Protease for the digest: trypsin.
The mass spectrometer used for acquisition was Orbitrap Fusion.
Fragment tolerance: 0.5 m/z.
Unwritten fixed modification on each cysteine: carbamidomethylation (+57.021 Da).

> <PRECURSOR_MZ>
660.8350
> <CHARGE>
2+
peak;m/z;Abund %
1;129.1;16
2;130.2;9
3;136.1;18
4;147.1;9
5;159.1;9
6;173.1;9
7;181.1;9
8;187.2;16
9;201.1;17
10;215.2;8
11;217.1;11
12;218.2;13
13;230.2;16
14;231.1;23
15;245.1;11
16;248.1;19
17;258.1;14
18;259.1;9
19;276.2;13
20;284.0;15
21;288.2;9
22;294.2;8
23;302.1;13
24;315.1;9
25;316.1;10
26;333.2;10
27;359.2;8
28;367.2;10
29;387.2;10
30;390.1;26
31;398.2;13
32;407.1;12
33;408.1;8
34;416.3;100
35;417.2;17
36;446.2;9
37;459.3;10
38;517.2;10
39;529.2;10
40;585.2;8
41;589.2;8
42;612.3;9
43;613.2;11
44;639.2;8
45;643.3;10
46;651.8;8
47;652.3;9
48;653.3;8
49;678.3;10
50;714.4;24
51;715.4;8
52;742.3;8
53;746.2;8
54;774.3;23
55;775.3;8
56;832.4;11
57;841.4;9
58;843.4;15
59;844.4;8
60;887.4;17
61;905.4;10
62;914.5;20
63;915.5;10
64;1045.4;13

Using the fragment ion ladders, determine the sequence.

A neutral mass of 1319.655 Da follows from the precursor at m/z 660.8350 with charge 2+.

y series read C-terminus first; origin at water plus a proton (19.018):
y1 147.1: +128.1 = K/Q
y2 218.2: +71.1 = A
y4 416.3: +198.1 = a gap, perhaps P + T, or V + V
y5 529.2: +112.9 = L/I
y6 643.3: +114.1 = N
y7 714.4: +71.1 = A
y8 843.4: +129.0 = E
y9 914.5: +71.1 = A
y10 1045.4: +130.9 = M
Difference between MH+ and the last y ion: 275.3 = a gap, perhaps C(+57.02) + D, or F + K/Q, or K/Q + M(+15.99)

With a proton (1.007) as the starting point, the b ladder from the N-terminus reads:
b2 276.2: +275.2 = a gap, perhaps C(+57.02) + D, or F + K/Q, or K/Q + M(+15.99)
b3 407.1: +130.9 = M
b? 678.3: +271.2 = a gap, perhaps D + R
b? 905.4: +227.1 = a gap, perhaps A + R, or K/Q + V, or L/I + N

Together the steps give <gap 275.2>MAEANL<gap 198.1>A(K/Q), with each open stretch written as its mass. I and L are not distinguished.

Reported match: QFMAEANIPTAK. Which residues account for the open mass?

275.2 Da is QF, whose residues add up to 275.127.
198.1 Da is PT, whose residues add up to 198.100.
Calculated mass 1319.654 Da; observed 1319.655 Da.

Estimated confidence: confident
Fragment assignments:
m/z 147.1: y1 +K
m/z 218.2: y2 +A
m/z 416.3: y4 +PT
m/z 529.2: y5 +I
m/z 643.3: y6 +N
m/z 714.4: y7 +A
m/z 843.4: y8 +E
m/z 914.5: y9 +A
m/z 1045.4: y10 +M
m/z 276.2: b2 +QF
m/z 407.1: b3 +M
m/z 678.3: b6 +AEA
m/z 905.4: b8 +NI
m/z 129.1: y1-H2O
m/z 201.1: y2-NH3
m/z 302.1: y3-NH3
m/z 398.2: y4-H2O
m/z 258.1: b2-H2O
m/z 390.1: b3-NH3
m/z 589.2: b5-H2O
m/z 774.3: b7-H2O
m/z 887.4: b8-H2O
m/z 248.1: a2
m/z 651.8: p-H2O²⁺
m/z 417.2: y4+i
m/z 715.4: y7+i
m/z 844.4: y8+i
m/z 915.5: y9+i